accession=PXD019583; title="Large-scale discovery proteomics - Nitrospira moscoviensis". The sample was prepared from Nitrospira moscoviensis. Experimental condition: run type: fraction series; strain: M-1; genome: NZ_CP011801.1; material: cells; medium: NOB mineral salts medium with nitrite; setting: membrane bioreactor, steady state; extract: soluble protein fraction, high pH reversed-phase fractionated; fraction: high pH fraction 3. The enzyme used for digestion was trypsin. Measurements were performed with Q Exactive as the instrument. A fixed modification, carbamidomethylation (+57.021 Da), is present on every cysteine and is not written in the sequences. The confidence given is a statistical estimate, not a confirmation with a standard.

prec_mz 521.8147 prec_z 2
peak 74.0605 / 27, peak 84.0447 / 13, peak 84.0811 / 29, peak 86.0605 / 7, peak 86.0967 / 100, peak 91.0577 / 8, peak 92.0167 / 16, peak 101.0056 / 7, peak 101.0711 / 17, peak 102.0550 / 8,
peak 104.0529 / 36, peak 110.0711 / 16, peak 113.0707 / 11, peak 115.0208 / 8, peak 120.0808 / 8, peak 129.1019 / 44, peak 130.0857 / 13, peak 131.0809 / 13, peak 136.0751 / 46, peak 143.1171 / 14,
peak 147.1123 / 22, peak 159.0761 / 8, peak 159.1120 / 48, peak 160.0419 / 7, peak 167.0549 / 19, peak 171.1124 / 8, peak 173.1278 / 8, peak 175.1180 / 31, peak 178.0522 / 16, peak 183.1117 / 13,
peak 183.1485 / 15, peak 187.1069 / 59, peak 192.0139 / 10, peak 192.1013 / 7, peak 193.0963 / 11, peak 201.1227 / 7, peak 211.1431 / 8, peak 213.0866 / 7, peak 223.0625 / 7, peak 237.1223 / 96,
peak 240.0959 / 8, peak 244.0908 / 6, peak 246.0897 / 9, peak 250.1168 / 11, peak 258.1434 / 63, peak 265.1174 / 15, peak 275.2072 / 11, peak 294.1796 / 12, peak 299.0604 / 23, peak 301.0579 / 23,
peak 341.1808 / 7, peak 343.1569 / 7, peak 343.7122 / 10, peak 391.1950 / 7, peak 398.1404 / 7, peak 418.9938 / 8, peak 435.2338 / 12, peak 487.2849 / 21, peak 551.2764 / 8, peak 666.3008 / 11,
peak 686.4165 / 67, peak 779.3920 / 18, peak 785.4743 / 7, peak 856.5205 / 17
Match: SVAVPTTLVR
Posterior probability: 90%
PTMs: none | Calculated monoisotopic mass: 1041.6182 Da | Intensity explained: 34% | Backbone bonds with an ion: 4 of 9 | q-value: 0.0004 | From protein: Uncharacterized protein (NITMOv2_4591, A0A0K2GJ39) | Residues whose order the peaks leave open: S1-V2, P5-V9
What each peak is: imm(L/I) 86.0967 | y6 686.4165 | b3 258.1434 | b2 187.1069 | a2 159.1120 | y1 175.1180 | imm(T) 74.0605 | y8 856.5205 | y6 2+ 343.7122